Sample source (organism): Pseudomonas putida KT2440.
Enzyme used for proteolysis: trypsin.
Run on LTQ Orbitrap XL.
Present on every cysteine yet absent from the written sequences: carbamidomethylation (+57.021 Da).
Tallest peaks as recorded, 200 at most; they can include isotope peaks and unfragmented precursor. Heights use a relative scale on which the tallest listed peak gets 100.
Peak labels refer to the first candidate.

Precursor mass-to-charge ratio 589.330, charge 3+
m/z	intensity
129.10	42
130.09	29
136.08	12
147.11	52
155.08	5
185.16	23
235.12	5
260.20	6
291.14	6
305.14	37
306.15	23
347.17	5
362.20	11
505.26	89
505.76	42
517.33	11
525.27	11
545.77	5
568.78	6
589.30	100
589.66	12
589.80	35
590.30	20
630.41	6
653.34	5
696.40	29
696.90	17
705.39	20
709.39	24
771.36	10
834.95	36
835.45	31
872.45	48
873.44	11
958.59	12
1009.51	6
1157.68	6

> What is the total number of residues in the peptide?
Residue count: 17.

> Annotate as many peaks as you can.
147.11 [y1+ +K]; 260.20 [y2+ +I]; 517.33 [y5+ +GSL]; 630.41 [y6+ +L]; 958.59 [y9+ +SLQ]; 1157.68 [y11+ +AQ]; 696.40 [y13++ +PH]; 834.95 [y16++ +GGY]; 155.08 [b2+ +PG]; 305.14 [b6++]; 568.78 [b11++]; 129.10 [y1-H2O+]; 130.09 [y1-NH3+]; 235.12 [int PH]; 306.15 [int PHA]; 136.08 [imm. Y]; 696.90 [y13++ isotope]; 835.45 [y16++ isotope]

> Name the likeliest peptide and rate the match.
1. PGGYPHAQSLQLGSLIK, 0.90

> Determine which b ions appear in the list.
b2, b6 and b11.

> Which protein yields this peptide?
Periplasmic dipeptide transport protein (dppA-IV, Q88C98), residues 130 to 146.

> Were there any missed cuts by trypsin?
No.

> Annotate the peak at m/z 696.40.
The peak at m/z 696.40 comes from y13++, that is, the last 13 residues (PHAQSLQLGSLIK), charge 2+.